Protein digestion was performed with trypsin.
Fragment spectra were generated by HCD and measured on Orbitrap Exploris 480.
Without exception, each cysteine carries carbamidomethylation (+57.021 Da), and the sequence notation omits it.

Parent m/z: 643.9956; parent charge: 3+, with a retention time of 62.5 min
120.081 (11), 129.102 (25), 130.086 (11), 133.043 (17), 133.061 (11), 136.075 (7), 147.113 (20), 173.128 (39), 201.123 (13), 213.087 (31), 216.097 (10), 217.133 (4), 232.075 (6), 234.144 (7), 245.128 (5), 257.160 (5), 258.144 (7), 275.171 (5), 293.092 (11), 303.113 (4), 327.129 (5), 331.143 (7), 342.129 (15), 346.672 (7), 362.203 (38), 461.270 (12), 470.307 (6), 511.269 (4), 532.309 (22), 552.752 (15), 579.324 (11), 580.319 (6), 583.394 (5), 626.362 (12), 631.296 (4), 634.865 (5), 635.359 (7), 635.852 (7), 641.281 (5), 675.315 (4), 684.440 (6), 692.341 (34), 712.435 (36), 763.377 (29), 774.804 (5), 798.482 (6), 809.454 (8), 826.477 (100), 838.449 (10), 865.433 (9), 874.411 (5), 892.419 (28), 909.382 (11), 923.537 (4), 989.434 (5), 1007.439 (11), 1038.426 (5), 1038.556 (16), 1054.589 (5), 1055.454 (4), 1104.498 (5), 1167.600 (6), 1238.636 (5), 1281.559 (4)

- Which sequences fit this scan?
  * SLLRLENPDEACAVSQK, very strong, 99%

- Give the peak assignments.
  129.102  y1-H2O
130.086  y1-NH3
133.043  immonium C(cam)
147.113  y1
173.128  a2
201.123  b2
213.087  internal-PD
216.097  internal-SQ
232.075  internal-AC
257.160  y2-H2O
258.144  y2-NH3
275.171  y2
303.113  internal-ACA
327.129  internal-NPD
331.143  internal-CAV
342.129  internal-PDE
346.672  y6^2
362.203  y3
461.270  y4
470.307  b4
511.269  b9-NH3^2
532.309  y5
552.752  y10^2
583.394  b5
675.315  y6-NH3
684.440  a6
692.341  y6
712.435  b6
763.377  y7
798.482  a7
809.454  b7-NH3
826.477  b7
865.433  y15^2
874.411  y8-H2O
892.419  y8
923.537  b8
989.434  y9-H2O
1007.439  y9
1038.556  b9
1104.498  y10
1167.600  b10
1238.636  b11